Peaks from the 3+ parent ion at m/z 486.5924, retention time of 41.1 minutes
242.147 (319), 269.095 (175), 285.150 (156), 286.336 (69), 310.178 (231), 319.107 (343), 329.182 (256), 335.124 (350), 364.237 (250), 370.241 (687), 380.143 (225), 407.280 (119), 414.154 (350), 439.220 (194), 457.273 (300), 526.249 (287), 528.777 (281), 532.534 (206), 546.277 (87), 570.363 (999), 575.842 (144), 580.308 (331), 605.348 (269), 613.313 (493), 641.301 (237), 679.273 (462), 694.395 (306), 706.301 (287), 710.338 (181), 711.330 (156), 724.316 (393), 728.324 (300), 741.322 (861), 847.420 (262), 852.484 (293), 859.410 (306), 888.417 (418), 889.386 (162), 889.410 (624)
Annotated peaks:
mz,ion
310.178,y(2)
380.143,internal SEY
439.220,y(3)
457.273,b(5)
526.249,y(4)
570.363,b(6)
613.313,y(11)-NH3 2+
724.316,y(6)-NH3
888.417,y(7)
Match: SKGALIFTNSEYK
Chance of being right: 90%
Mods: none | Error: -0.6 ppm | Intensity explained: 29% | Bond coverage: 5 of 12 | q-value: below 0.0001 | Protein: TonB-dependent Receptor Plug Domain (SAMN05444388_101504, A0A1M5GPF1) | Location: 487-499 | Organism: Flavobacterium johnsoniae | Residues whose order the peaks leave open: S1-L5, F7-N9, Y12-K13

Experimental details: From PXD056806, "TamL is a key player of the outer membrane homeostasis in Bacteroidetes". Taxon: Flavobacterium johnsoniae. Sample conditions: medium: CYE medium. Proteins were cut into peptides with trypsin. The instrument in this experiment was timsTOF Pro.